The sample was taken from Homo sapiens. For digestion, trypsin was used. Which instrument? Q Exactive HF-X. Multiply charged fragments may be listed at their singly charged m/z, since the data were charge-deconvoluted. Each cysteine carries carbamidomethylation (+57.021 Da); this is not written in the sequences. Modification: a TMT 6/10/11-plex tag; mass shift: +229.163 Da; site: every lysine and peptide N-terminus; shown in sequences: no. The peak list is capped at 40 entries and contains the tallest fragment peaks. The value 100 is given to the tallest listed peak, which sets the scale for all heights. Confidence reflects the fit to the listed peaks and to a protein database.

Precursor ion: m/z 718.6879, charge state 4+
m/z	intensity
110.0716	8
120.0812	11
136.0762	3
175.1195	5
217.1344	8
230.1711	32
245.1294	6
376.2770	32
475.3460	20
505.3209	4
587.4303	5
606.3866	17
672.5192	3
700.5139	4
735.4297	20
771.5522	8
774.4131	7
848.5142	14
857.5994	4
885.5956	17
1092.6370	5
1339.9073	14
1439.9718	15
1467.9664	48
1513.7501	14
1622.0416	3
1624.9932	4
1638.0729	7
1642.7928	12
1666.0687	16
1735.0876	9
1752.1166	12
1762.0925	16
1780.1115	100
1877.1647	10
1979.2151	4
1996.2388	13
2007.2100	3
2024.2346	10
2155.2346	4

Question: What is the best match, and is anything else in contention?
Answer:
1. KLANPKQPTNPFLEMVK | 0.99

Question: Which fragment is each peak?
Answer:
| m/z | ion |
|---|---|
| 376.2770 | y1+ |
| 475.3460 | y2+ |
| 606.3866 | y3+ |
| 735.4297 | y4+ |
| 848.5142 | y5+ |
| 1092.6370 | y7+ |
| 587.4303 | b1+ |
| 700.5139 | b2+ |
| 771.5522 | b3+ |
| 885.5956 | b4+ |
| 1339.9073 | b6+ |
| 1467.9664 | b7+ |
| 1666.0687 | b9+ |
| 1780.1115 | b10+ |
| 1877.1647 | b11+ |
| 2024.2346 | b12+ |
| 1762.0925 | b10-H2O+ |
| 2007.2100 | b12-NH3+ |
| 672.5192 | a2+ |
| 857.5994 | a4+ |
| 1439.9718 | a7+ |
| 1638.0729 | a9+ |
| 1752.1166 | a10+ |
| 1996.2388 | a12+ |
| 217.1344 | int(PF-CO) |
| 245.1294 | int(PF) |
| 120.0812 | F immonium |
| 230.1711 | whole tag |